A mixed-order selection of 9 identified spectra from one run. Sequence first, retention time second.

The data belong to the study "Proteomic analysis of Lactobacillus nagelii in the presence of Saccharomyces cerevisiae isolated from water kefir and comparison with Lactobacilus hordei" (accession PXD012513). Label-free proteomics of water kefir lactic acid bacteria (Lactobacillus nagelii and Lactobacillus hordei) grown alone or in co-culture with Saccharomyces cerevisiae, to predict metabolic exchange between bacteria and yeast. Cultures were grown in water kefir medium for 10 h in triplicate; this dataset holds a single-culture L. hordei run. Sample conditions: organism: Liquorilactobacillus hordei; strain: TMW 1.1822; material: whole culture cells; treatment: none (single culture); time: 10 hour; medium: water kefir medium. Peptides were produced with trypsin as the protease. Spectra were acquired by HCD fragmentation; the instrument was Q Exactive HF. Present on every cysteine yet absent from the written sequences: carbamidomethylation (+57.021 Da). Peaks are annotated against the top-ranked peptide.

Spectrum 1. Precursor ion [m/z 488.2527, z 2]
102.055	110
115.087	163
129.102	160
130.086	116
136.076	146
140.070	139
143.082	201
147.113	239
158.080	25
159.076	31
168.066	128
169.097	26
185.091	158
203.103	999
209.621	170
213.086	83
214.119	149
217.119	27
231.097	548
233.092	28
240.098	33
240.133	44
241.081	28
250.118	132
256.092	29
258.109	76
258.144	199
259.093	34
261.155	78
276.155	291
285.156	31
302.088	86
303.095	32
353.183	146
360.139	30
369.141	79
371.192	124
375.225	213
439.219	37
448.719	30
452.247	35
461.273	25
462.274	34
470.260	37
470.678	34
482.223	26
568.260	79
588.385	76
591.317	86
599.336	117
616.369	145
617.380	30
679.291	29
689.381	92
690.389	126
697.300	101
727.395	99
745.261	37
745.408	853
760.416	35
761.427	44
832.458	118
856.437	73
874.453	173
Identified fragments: 147.11 y1 | 276.16 y2 | 375.23 y3 | 616.37 y5 | 745.41 y6 | 874.45 y7 | 231.10 b2 | 360.14 b3 | 129.10 y1-H2O | 130.09 y1-NH3 | 258.14 y2-H2O | 599.34 y5-NH3 | 727.40 y6-H2O | 856.44 y7-H2O | 213.09 b2-H2O | 203.10 a2 | 240.10 int(EQ-H2O) | 241.08 int(EE-H2O) | 258.11 int(EQ) | 259.09 int(EE) | 353.18 int(EQL-H2O) | 371.19 int(EQL) | 470.26 int(EQLV) | 102.06 imm(E)
First choice: TEEQLVEK [0.99]
Eluted at 32.2 min

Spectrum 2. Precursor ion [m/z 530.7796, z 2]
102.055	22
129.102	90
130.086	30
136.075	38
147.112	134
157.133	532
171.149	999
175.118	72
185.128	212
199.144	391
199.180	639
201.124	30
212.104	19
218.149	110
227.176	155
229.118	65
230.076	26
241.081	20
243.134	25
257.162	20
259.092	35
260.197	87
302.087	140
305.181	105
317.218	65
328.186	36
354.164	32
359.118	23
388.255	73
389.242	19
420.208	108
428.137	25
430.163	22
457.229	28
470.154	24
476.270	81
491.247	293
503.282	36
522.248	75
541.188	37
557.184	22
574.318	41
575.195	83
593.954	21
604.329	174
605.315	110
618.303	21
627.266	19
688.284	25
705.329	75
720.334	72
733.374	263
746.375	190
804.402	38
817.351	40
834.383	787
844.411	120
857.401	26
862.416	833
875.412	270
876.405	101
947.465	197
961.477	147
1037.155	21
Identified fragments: 147.11 y1 | 218.15 y2 | 305.18 y3 | 420.21 y4 | 491.25 y5 | 604.33 y6 | 733.37 y7 | 862.42 y8 | 961.48 y9 | 199.14 b2 | 328.19 b3 | 457.23 b4 | 129.10 y1-H2O | 130.09 y1-NH3 | 201.12 y2-NH3 | 844.41 y8-H2O | 171.15 a2 | 157.13 int(IA-CO) | 185.13 int(IA) | 229.12 int(VE) | 241.08 int(EE-H2O) | 243.13 int(EI) | 259.09 int(EE) | 102.06 imm(E)
First choice: VVEEIADSAK [0.99]
Eluted at 39.9 min

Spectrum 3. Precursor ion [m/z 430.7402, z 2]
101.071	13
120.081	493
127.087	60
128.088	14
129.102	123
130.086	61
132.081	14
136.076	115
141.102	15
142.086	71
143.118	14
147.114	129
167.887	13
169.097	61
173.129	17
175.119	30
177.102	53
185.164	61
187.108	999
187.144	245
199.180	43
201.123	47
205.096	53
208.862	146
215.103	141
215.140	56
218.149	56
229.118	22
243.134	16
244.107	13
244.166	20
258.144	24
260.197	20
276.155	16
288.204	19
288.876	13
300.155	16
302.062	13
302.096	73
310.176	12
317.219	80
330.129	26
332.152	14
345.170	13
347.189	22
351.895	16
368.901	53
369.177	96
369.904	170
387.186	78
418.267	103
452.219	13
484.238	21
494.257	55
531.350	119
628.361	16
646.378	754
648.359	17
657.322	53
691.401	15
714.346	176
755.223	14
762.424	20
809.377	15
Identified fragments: 147.11 y1 | 260.20 y2 | 317.22 y3 | 418.27 y4 | 531.35 y5 | 646.38 y6 | 215.10 b2 | 330.13 b3 | 129.10 y1-H2O | 130.09 y1-NH3 | 201.12 y4-NH3++ | 628.36 y6-H2O | 187.11 a2 | 187.14 int(LT-CO) | 215.14 int(LT) | 229.12 int(DL) | 387.19 int(DLTG)
First choice: DVDLTGIK [0.99]
Eluted at 59.7 min

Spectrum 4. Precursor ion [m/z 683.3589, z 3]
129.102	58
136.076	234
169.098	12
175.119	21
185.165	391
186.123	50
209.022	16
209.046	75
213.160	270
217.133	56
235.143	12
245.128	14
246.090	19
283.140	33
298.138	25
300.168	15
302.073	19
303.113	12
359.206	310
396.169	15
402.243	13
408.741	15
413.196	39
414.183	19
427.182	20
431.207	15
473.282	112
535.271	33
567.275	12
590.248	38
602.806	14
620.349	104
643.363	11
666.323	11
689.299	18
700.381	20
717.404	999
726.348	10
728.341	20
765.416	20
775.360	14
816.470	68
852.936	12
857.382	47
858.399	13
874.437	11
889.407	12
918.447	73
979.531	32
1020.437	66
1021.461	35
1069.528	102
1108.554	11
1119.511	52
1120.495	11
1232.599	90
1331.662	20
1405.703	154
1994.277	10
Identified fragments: 175.12 y1 | 402.24 y3 | 473.28 y4 | 620.35 y5 | 717.40 y6 | 359.21 y6++ | 816.47 y7 | 408.74 y7++ | 979.53 y8 | 1405.70 y12 | 852.94 y15++ | 918.45 y16++ | 213.16 b2 | 643.36 b6 | 1069.53 b10 | 535.27 b10++ | 1232.60 b11 | 1331.66 b12 | 700.38 y6-NH3 | 185.17 a2 | 169.10 int(PA) | 186.12 int(GK) | 217.13 int(PF-CO) | 245.13 int(PF) | 246.09 int(MN) | 298.14 int(PAE) | 300.17 int(NGK) | 303.11 int(MNG) | 427.18 int(PAEE) | 431.21 int(MNGK) | 590.25 int(PAEEY) | 136.08 imm(Y)
First choice: IVMNGKPAEEYVPFANLR [0.99]
Eluted at 85.9 min

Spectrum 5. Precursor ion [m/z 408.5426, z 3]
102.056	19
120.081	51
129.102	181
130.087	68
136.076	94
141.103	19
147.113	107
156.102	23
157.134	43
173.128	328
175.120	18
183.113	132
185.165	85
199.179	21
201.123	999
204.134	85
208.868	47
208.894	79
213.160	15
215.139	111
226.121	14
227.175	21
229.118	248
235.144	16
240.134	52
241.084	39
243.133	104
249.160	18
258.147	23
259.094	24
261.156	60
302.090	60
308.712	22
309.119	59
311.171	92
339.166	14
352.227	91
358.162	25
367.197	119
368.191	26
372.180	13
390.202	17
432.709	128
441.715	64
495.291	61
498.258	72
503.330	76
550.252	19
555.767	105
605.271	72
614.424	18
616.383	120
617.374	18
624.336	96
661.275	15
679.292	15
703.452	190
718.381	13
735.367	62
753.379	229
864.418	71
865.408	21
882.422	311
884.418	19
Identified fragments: 147.11 y1 | 204.13 y2 | 367.20 y3 | 495.29 y4 | 624.34 y5 | 753.38 y6 | 882.42 y7 | 441.72 y7++ | 498.26 y8++ | 555.77 y9++ | 229.12 b2 | 129.10 y1-H2O | 130.09 y1-NH3 | 735.37 y6-H2O | 368.19 y6-H2O++ | 864.42 y7-H2O | 432.71 y7-H2O++ | 201.12 a2 | 215.14 int(IE-CO) | 240.13 int(EK-H2O) | 241.08 int(EE-H2O) | 243.13 int(IE) | 258.15 int(EK) | 259.09 int(EE) | 358.16 int(DIE) | 372.18 int(IEE) | 550.25 int(EEKY) | 102.06 imm(E) | 136.08 imm(Y)
First choice: LDIEEEKYGK [0.99]
Eluted at 44.0 min

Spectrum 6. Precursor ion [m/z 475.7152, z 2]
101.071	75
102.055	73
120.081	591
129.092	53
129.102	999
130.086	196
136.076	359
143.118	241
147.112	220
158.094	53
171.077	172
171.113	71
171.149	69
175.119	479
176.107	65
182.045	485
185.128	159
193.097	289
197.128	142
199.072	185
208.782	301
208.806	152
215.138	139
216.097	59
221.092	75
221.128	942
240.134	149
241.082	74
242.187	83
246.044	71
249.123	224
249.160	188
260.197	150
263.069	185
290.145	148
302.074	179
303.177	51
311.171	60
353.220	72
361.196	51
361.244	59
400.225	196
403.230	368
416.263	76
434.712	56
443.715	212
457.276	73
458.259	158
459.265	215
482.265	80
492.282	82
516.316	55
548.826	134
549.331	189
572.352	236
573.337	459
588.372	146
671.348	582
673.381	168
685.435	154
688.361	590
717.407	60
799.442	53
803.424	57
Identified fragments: 175.12 y1 | 290.15 y2 | 403.23 y3 | 516.32 y4 | 573.34 y5 | 688.36 y6 | 263.07 b2 | 158.09 y1-NH3 | 199.07 b2-CH4SO | 443.72 p-CH4SO++
First choice: DM[Oxidation]DGIIDR [0.99]
Eluted at 59.0 min

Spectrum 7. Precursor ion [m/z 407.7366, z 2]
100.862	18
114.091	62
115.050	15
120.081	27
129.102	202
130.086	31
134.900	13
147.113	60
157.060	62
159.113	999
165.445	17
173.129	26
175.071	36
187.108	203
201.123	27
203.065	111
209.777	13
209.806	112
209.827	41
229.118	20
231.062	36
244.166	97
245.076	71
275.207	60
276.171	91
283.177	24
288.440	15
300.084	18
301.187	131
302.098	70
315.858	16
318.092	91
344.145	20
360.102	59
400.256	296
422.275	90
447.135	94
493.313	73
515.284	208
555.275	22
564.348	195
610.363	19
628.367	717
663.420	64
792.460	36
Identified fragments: 147.11 y1 | 244.17 y2 | 301.19 y3 | 400.26 y4 | 515.28 y5 | 628.37 y6 | 187.11 b2 | 129.10 y1-H2O | 130.09 y1-NH3 | 283.18 y3-H2O | 610.36 y6-H2O | 159.11 a2 | 229.12 int(ID)
First choice: SVIDVGPK [0.99]
Likely also present: ISDDEVAAFKK (3+), giving 201.12 b2 | 275.21 y2 | 422.28 y3 | 493.31 y4 | 564.35 y5 | 663.42 y6 | 792.46 y7
Eluted at 47.8 min

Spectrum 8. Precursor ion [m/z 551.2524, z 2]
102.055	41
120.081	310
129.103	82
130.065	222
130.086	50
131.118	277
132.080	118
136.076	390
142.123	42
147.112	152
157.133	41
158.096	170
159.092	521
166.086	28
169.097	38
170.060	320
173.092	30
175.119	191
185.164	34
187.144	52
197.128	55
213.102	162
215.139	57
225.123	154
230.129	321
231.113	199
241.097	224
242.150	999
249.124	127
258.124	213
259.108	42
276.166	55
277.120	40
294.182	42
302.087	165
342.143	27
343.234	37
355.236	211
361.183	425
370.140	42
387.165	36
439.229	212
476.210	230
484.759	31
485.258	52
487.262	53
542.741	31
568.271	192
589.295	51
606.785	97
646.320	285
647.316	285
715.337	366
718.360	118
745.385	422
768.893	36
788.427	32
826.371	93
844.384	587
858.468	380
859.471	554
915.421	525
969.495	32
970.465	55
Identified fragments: 175.12 y1 | 276.17 y2 | 439.23 y3 | 568.27 y4 | 715.34 y5 | 844.38 y6 | 915.42 y7 | 258.12 b2 | 387.17 b3 | 826.37 y6-H2O | 230.13 a2 | 542.74 p-NH3++ | 102.06 imm(E) | 120.08 imm(F) | 136.08 imm(Y) | 159.09 imm(W)
First choice: WAEFEYTR [0.99]
Eluted at 67.6 min

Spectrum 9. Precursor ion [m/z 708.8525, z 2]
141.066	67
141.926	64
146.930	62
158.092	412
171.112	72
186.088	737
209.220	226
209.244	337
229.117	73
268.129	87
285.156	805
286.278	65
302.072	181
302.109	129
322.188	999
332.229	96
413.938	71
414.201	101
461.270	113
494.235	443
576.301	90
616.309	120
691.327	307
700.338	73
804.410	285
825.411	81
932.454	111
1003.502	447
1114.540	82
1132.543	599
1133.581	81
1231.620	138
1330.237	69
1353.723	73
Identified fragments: 332.23 y3 | 461.27 y4 | 576.30 y5 | 691.33 y6 | 804.41 y7 | 932.45 y8 | 1003.50 y9 | 1132.54 y10 | 1231.62 y11 | 616.31 y11++ | 186.09 b2 | 285.16 b3 | 414.20 b4 | 1114.54 y10-H2O | 268.13 b3-NH3 | 158.09 a2 | 700.34 p-NH3++ | 171.11 int(AV) | 229.12 int(VE)
First choice: NAVEAQIDDEGKK [0.99]
Eluted at 36.4 min